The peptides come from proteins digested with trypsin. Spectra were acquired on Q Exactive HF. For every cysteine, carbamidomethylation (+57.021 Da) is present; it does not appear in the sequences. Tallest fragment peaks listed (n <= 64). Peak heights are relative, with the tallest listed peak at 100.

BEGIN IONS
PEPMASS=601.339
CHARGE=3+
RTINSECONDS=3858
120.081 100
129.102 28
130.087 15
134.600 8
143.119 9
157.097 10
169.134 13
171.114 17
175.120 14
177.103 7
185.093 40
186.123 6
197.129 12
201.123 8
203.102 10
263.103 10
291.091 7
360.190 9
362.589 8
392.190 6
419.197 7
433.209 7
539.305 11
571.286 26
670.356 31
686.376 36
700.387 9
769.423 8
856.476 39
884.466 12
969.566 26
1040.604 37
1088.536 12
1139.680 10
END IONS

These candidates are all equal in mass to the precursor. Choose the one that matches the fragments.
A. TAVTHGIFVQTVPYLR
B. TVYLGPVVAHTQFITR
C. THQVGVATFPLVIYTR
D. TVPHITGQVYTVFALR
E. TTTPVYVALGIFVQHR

Best fit: E

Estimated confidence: 0.99
What each peak is: y1 = 175.120 | y4 = 539.305 | y5 = 686.376 | y7 = 856.476 | y8 = 969.566 | y9 = 1040.604 | y10 = 1139.680 | b2 = 203.102 | b2-H2O = 185.093 | int(PV-CO) = 169.134 | int(PV) = 197.129 | int(PVY) = 360.190 | Imm-F = 120.081
Probably co-isolated: LGFDVVFNYK (2+), giving b2 = 171.114 | b4 = 433.209 | y4 = 571.286 | y5 = 670.356 | y6 = 769.423